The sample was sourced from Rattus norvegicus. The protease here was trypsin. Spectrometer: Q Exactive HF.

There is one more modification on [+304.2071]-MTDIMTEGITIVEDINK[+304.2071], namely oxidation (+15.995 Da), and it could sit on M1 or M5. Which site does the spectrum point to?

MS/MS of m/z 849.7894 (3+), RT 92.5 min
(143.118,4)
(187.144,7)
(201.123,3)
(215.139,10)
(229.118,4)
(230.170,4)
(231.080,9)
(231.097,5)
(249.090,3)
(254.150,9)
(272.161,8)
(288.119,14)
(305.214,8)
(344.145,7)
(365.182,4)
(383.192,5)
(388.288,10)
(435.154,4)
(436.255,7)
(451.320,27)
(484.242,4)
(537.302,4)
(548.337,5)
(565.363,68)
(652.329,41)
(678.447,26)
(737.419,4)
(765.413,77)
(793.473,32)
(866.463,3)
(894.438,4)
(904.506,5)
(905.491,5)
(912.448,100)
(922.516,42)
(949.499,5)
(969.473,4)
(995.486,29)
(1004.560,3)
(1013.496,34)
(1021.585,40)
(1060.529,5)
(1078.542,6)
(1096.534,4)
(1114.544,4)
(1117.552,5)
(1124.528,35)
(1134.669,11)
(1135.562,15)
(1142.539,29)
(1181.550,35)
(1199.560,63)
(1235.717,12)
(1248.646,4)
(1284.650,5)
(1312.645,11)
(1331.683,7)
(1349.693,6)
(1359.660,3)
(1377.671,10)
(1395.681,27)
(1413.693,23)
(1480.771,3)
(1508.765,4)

The observation of b1 at 436.255, b3 at 652.329 and b4 at 765.413 is consistent with M5 and inconsistent with M1. Assigned site M5: [+304.2071]-MTDIM[+15.9949]TEGITIVEDINK[+304.2071].

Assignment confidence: confident, 99%
Fragment ions: int IT-28 at 187.144 | int DI-28 at 201.123 | int IT at 215.139 | int DI at 229.118 | int M[+15.9949]T-18 at 231.080 | int TE at 231.097 | int M[+15.9949]T at 249.090 | int GIT-18 at 254.150 | int GIT at 272.161 | int TEG at 288.119 | whole tag at 305.214 | int VED at 344.145 | int M[+15.9949]TEG at 435.154 | b1 at 436.255 | y1 at 451.320 | b2 at 537.302 | y2-17 at 548.337 | y2 at 565.363 | b3 at 652.329 | y3 at 678.447 | a4 at 737.419 | b4 at 765.413 | y4 at 793.473 | b5-18 at 894.438 | y5-18 at 904.506 | y5-17 at 905.491 | b5 at 912.448 | y5 at 922.516 | b6-64 at 949.499 | b6-18 at 995.486 | y6-17 at 1004.560 | b6 at 1013.496 | y6 at 1021.585 | b7-64 at 1078.542 | a7 at 1114.544 | b7-18 at 1124.528 | y7 at 1134.669 | b8-64 at 1135.562 | b7 at 1142.539 | b8-18 at 1181.550 | b8 at 1199.560 | y8 at 1235.717 | b9-64 at 1248.646 | a9 at 1284.650 | b9 at 1312.645 | b10-64 at 1349.693 | b10-18 at 1395.681 | b10 at 1413.693 | b11-18 at 1508.765